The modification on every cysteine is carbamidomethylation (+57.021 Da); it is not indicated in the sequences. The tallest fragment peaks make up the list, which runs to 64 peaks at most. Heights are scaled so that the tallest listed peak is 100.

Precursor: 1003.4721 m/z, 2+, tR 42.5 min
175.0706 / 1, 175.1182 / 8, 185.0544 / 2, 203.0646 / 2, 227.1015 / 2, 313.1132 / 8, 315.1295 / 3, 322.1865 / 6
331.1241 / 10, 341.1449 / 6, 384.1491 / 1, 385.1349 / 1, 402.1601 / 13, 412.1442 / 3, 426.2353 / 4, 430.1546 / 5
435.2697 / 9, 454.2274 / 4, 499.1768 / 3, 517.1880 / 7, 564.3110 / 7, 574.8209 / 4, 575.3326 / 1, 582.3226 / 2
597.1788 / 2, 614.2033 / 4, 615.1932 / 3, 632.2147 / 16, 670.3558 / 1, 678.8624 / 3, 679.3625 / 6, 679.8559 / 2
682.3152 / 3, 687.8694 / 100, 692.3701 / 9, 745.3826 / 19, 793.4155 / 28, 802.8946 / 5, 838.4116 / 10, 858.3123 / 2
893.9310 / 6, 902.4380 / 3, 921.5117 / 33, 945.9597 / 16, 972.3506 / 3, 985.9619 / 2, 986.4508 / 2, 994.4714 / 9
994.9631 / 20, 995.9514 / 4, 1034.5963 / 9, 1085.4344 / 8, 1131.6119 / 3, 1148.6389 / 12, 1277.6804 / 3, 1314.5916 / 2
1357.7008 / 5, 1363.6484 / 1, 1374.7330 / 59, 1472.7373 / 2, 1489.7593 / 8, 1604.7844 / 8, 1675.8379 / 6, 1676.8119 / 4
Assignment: DSQADDPENIKTQELFR (0.99)
Mods: none
Elemental formula: C84H132N24O33
Precursor error: -4.6 ppm
Share of listed intensity explained: 93%
Protein's organism: Homo sapiens
Measured neutral mass: 2004.930 Da
Peaks accounted for: 687.87 y11(2+), 1374.73 y11, 921.51 y7, 793.42 y6, 994.96 p-17(2+), 745.38 y12(2+), 945.96 y16(2+), 632.21 b6, 402.16 b4, 1148.64 y9, 331.12 b3, 838.41 y14(2+), 1034.60 y8, 435.27 y3, 692.37 y5, 994.47 p-18(2+), 1604.78 y13, 313.11 b3-18, 1489.76 y12, 1085.43 b10, 175.12 y1, 564.31 y4, 517.19 b5, 679.36 y11-17(2+), 322.19 y2, 893.93 y15-17(2+), 341.14 internal PEN, 1357.70 y11-17, 430.15 internal QADD, 802.89 y13(2+), 454.23 internal PENI, 614.20 b6-18, 574.82 y9(2+), 315.13 internal QAD, 1277.68 y10, 678.86 y11-18(2+), 972.35 b9, 1131.61 y9-17, 499.18 b5-18, 902.44 y15(2+), 615.19 b6-17, 858.31 b8, 582.32 internal PENIK, 227.10 internal PE, 203.06 b2, 185.05 b2-18, 1472.74 y12-17, 175.07 a2, 385.13 b4-17, 384.15 b4-18

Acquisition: Sample origin: Homo sapiens. Digestion protease: trypsin. Fragmentation type: HCD.